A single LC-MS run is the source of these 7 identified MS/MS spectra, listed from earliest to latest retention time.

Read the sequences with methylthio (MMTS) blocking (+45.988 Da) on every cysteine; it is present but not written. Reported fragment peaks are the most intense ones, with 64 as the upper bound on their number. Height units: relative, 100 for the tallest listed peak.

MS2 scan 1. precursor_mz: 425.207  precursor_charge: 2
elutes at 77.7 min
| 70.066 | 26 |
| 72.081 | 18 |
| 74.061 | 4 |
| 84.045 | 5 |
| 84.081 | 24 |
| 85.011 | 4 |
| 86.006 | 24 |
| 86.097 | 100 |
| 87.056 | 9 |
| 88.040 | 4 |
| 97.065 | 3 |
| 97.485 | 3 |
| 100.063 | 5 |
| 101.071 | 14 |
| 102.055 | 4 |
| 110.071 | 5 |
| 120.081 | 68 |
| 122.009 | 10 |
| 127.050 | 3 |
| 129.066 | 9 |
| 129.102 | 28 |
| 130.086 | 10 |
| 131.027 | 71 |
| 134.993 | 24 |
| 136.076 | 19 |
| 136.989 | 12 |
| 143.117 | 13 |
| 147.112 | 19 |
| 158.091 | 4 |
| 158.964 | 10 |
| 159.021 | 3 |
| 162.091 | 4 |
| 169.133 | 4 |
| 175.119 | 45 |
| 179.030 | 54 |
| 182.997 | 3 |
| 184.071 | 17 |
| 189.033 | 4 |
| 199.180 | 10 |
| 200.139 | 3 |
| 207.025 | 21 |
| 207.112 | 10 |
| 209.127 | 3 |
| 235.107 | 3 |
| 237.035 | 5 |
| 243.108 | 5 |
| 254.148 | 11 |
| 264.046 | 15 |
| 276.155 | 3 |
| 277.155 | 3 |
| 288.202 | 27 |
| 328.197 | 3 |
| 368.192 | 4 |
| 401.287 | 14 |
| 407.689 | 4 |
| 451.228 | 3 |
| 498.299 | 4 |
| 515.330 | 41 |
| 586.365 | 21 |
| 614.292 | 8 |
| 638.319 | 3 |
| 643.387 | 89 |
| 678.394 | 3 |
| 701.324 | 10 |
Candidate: GCGANILR 99%
Modifications: only the fixed ones
Monoisotopic mass: 848.3997 Da
Share of listed intensity explained: 47%
Backbone bonds with an ion: 6 of 7
Annotation:
- imm. L/I, 86.097
- imm. N, 87.056
- internal-GA-CO, 101.071
- internal-GA, 129.066
- y1-NH3, 158.091
- y1, 175.119
- a2, 179.030
- b2, 207.025
- internal-GAN, 243.108
- b3, 264.046
- y2, 288.202
- y3, 401.287
- y4-NH3, 498.299
- y4, 515.330
- y5, 586.365
- y6, 643.387

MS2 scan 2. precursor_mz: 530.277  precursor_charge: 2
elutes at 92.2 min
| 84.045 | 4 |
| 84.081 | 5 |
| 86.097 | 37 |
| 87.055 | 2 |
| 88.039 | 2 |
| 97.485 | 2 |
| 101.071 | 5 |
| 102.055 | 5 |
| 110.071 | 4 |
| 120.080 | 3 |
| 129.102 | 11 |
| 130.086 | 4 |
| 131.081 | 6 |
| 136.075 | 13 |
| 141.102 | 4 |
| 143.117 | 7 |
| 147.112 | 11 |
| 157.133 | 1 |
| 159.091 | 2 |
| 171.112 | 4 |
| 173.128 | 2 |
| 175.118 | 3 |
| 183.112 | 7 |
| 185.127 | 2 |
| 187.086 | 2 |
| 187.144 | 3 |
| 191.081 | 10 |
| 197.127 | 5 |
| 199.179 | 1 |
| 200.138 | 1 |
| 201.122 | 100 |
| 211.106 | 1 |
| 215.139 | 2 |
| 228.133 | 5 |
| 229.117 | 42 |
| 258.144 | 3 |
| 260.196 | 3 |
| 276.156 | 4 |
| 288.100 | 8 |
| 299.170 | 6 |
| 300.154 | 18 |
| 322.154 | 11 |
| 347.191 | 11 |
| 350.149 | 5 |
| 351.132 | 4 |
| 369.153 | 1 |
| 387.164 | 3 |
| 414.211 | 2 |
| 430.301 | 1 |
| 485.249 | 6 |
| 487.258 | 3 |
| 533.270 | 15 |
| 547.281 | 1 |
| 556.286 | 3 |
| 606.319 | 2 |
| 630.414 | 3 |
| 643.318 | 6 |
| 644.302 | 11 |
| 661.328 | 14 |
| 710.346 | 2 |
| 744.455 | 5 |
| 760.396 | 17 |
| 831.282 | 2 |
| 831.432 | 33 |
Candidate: DLAVQWAEK 99%
Modifications: none
Monoisotopic mass: 1058.5397 Da
Share of listed intensity explained: 77%
Backbone bonds with an ion: 7 of 8
Protein match: Arginine--tRNA ligase, cytoplasmic (YDR341C, Q05506)
Position in protein: 85-93
Annotation:
- imm. E-H2O, 84.045
- imm. K-NH3, 84.081
- imm. L/I, 86.097
- a1, 88.039
- imm. Q, 101.071
- imm. E, 102.055
- y1-H2O, 129.102
- y1-NH3, 130.086
- internal-AV-CO, 143.117
- y1, 147.112
- internal-LA-CO, 157.133
- imm. W, 159.091
- internal-AV, 171.112
- internal-LA, 185.127
- internal-VQ-CO, 200.138
- a2, 201.122
- b2-H2O, 211.106
- internal-VQ, 228.133
- b2, 229.117
- y2-H2O, 258.144
- y2, 276.156
- internal-AVQ, 299.170
- b3, 300.154
- y3, 347.191
- internal-WAE-H2O, 369.153
- internal-WAE, 387.164
- internal-VQW, 414.211
- internal-AVQW, 485.249
- y4, 533.270
- y5-H2O, 643.318
- y5-NH3, 644.302
- y5, 661.328
- y6, 760.396
- y7, 831.432

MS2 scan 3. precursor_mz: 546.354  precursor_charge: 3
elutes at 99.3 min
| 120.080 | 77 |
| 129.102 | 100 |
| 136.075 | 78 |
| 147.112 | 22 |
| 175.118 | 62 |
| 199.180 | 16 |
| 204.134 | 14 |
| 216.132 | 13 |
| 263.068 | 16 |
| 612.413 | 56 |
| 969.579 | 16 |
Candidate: SKLIIIAANTPVLRK 90%
Modifications: none
Monoisotopic mass: 1636.0400 Da
Share of listed intensity explained: 44%
Backbone bonds with an ion: 4 of 14
Protein match: Large ribosomal subunit protein eL30 (RPL30, P14120)
Position in protein: 39-53
Annotation:
- y1-H2O, 129.102
- y1, 147.112
- b2, 216.132
- y5, 612.413
- y9, 969.579

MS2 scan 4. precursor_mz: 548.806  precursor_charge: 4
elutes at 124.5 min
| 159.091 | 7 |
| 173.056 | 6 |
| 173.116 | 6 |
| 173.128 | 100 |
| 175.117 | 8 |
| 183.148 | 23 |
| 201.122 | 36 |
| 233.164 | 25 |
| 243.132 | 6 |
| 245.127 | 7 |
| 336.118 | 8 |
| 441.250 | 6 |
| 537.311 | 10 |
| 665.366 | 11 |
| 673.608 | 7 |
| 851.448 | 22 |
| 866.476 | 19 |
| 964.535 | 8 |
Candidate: TVLFPIKYHEIWQAYKR 90%
Modifications: none
Monoisotopic mass: 2191.1942 Da
Share of listed intensity explained: 75%
Backbone bonds with an ion: 7 of 16
Protein match: Ribonucleoside-diphosphate reductase small chain 1 (RNR2, P09938)
Position in protein: 86-102
Annotation:
- imm. W, 159.091
- a2, 173.128
- y1, 175.117
- b2, 201.122
- internal-EI, 243.132
- internal-FP, 245.127
- y4, 537.311
- y5, 665.366
- y6, 851.448
- y13^2, 866.476
- y7, 964.535

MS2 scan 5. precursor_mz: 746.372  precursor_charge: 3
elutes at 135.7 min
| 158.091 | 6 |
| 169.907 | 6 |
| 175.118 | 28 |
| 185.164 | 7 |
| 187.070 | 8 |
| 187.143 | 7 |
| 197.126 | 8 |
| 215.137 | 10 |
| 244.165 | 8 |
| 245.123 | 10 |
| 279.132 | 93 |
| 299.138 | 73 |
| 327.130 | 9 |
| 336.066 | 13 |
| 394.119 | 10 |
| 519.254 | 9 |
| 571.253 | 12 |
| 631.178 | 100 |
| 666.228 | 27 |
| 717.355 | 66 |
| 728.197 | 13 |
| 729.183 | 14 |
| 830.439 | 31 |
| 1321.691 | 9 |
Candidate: YYNPQIHSSAFVLPTWADK 90%
Modifications: none
Monoisotopic mass: 2236.0953 Da
Share of listed intensity explained: 36%
Backbone bonds with an ion: 5 of 18
Protein match: Spermine synthase SPE4 (SPE4, Q12455)
Position in protein: 278-296
Annotation:
- a2, 299.138
- b2, 327.130
- y4, 519.254
- internal-PTWAD, 571.253
- y6, 717.355
- y7, 830.439
- y12, 1321.691

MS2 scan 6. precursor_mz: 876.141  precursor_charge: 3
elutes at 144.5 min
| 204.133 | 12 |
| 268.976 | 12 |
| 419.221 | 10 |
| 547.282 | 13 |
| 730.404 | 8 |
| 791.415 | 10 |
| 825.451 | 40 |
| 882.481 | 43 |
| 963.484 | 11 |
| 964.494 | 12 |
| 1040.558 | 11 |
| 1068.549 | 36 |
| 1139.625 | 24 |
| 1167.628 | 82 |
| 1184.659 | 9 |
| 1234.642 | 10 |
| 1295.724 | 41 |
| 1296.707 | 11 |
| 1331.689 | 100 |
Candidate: RILNNVDGWVKPGTLTALMGASGAGK 90%
Modifications: none
Monoisotopic mass: 2625.4061 Da
Share of listed intensity explained: 93%
Backbone bonds with an ion: 11 of 25
Annotation:
- y2, 204.133
- y5, 419.221
- y7, 547.282
- y16^2, 730.404
- y9, 791.415
- b7, 825.451
- b8, 882.481
- y11, 963.484
- y11 isotope, 964.494
- b19^2, 1040.558
- b9, 1068.549
- a10, 1139.625
- b10, 1167.628
- y14, 1234.642
- b11, 1295.724
- y15, 1331.689

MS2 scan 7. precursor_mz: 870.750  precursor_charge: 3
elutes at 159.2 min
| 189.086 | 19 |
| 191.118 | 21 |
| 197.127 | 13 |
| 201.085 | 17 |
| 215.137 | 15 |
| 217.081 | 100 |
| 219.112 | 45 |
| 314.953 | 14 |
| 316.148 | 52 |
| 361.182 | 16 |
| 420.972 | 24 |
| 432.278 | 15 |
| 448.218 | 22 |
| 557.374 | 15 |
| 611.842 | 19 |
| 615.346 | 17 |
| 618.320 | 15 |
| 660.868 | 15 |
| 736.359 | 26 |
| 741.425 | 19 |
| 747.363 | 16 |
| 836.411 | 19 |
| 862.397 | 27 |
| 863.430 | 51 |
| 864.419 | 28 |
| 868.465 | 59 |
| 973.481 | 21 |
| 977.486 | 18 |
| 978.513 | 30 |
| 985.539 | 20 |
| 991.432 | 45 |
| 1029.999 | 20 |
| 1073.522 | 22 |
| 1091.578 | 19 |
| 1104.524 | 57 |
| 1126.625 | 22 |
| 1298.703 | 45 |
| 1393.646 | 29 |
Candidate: KSQTGLIDEYEEILEDEGIWDK 90%
Modifications: none
Monoisotopic mass: 2609.2385 Da
Share of listed intensity explained: 24%
Backbone bonds with an ion: 8 of 21
Protein match: Mannosyl-oligosaccharide glucosidase (CWH41, P53008)
Position in protein: 557-578
Annotation:
- y3, 448.218
- b6, 615.346
- y5, 618.320
- y6, 747.363
- y7, 862.397
- y8, 991.432
- b19-NH3^2, 1073.522
- y9, 1104.524
- b12, 1393.646

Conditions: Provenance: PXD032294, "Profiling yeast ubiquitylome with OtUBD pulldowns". organism=Saccharomyces cerevisiae. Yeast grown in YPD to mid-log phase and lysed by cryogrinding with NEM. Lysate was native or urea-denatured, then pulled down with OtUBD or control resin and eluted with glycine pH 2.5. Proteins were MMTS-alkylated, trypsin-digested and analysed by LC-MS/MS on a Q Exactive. Digested with trypsin. The instrument in this experiment was Q Exactive.